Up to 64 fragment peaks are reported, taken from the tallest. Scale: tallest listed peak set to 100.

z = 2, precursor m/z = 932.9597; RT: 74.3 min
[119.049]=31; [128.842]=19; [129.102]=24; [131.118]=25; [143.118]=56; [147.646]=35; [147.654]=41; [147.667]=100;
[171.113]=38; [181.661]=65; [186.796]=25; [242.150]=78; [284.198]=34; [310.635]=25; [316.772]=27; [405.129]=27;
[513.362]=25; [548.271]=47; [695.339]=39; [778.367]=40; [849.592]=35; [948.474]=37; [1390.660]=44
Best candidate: AVIQPNTEGLM[Oxidation]FTGNEK (confidence 0.90)
Precursor mass error: +0.6 ppm; Share of listed intensity explained: 30%; Backbone bonds with an ion: 4 of 16; Source protein: Possible flavoprotein (Rv1817, Q50616); Protein positions: 133-149; Taxon: Mycobacterium tuberculosis; Order not fixed by the main ion series: A1-V2, Q4-M11, T13-K17
What each peak is:
a(2) 143.118
y(5) 548.271
y(6) 695.339
b(2) 171.113
y(9)-CH4SO 948.474
b(3) 284.198
y(1)-H2O 129.102

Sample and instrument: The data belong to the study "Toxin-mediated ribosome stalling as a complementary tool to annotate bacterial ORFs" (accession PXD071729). Sample source (organism): Mycobacterium tuberculosis H37Rv. Peptides were generated by digestion with trypsin. The experiment used Orbitrap Eclipse as its mass spectrometer.